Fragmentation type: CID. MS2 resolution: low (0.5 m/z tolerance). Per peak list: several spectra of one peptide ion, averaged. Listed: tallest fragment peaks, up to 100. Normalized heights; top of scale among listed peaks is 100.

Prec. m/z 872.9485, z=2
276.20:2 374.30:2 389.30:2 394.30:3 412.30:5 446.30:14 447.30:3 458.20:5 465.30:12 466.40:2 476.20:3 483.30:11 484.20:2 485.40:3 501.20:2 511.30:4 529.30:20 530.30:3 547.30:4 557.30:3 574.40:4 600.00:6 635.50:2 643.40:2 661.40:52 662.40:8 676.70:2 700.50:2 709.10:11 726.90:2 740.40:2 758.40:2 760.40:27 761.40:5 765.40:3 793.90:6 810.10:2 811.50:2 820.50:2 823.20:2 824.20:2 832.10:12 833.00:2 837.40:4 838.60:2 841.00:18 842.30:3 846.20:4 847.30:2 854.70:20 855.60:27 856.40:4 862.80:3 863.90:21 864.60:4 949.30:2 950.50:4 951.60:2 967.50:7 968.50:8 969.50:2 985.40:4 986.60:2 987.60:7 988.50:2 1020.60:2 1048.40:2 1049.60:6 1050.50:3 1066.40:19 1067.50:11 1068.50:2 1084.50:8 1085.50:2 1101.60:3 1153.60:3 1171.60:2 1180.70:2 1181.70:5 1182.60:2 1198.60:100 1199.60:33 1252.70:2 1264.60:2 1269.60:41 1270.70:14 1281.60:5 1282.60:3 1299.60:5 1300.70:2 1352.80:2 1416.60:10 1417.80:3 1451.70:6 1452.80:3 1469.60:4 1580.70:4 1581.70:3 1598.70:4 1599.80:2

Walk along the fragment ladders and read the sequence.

The precursor ion (m/z 872.9485, charge 2+) has a neutral mass of 1743.882 Da.

In the y series, reading runs from the C-terminus and begins at water plus a proton (19.018):
y2 276.20: +257.18 = perhaps A + W, or E + K/Q, or R + T (order unknown)
y3 389.30: +113.10 = L/I
y4 446.30: +57.00 = G
y5 574.40: +128.10 = K/Q
y6 661.40: +87.00 = S
y7 760.40: +99.00 = V
y9 987.60: +227.20 = perhaps A + R, or K/Q + V, or L/I + N (order unknown)
y10 1101.60: +114.00 = N
y11 1198.60: +97.00 = P
y12 1269.60: +71.00 = A
y13 1416.60: +147.00 = a mass that would fit F, or M(+15.99)
Step from the final y ion to the whole peptide (MH+): 328.29 = a gap, left open

b series, N-terminal end first, starting from the mass of a proton (1.007):
b ion 476.20: +475.19 = a gap, left open
b ion 547.30: +71.10 = A
b ion 758.40: +211.10 = perhaps N + P (order unknown)
b ion 985.40: +227.00 = perhaps A + R, or K/Q + V, or L/I + N (order unknown)
b ion 1084.50: +99.10 = V
b ion 1171.60: +87.10 = S
b ion 1299.60: +128.00 = K/Q
b ion 1469.60: +170.00 = perhaps A + V, or G + L/I (order unknown)
b ion 1598.70: +129.10 = E
Interval from the last b ion to the full peptide (MH+ less H2O): 128.18 = K/Q

That gives [gap 328.29][gap 147.00]APN[gap 227.00]VS(K/Q)GLE(K/Q); these steps do not settle the rest. Leu and Ile weigh the same, so both are written L.

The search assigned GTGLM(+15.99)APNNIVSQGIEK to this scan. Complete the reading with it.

328.29 Da is GTGL, whose residues add up to 328.175.
147.00 Da is M(+15.99), whose residues add up to 147.035.
227.00 Da is NI, whose residues add up to 227.127.
Peptide mass: 1743.883 Da (calculated).

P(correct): 99%
Peaks accounted for:
  276.20 y(2)
  389.30 y(3)
  446.30 y(4)
  447.30 y(4) isotope
  458.20 b(5)-H2O
  476.20 b(5)
  529.30 b(6)-H2O
  530.30 b(6)-H2O isotope
  547.30 b(6)
  557.30 y(5)-NH3
  574.40 y(5)
  643.40 y(6)-H2O
  661.40 y(6)
  662.40 y(6) isotope
  709.10 y(13)++
  758.40 b(8)
  760.40 y(7)
  761.40 y(7) isotope
  765.40 y(14)++
  793.90 y(15)++
  863.90 precursor-H2O++
  967.50 b(10)-H2O
  968.50 b(10)-NH3
  985.40 b(10)
  986.60 b(10) isotope
  987.60 y(9)
  988.50 y(9) isotope
  1066.40 b(11)-H2O
  1084.50 b(11)
  1085.50 b(11) isotope
  1101.60 y(10)
  1153.60 b(12)-H2O
  1171.60 b(12)
  1180.70 y(11)-H2O
  1198.60 y(11)
  1199.60 y(11) isotope
  1269.60 y(12)
  1270.70 y(12) isotope
  1281.60 b(13)-H2O
  1299.60 b(13)
  1300.70 b(13) isotope
  1416.60 y(13)
  1451.70 b(15)-H2O
  1469.60 b(15)
  1580.70 b(16)-H2O
  1598.70 b(16)
  1599.80 b(16) isotope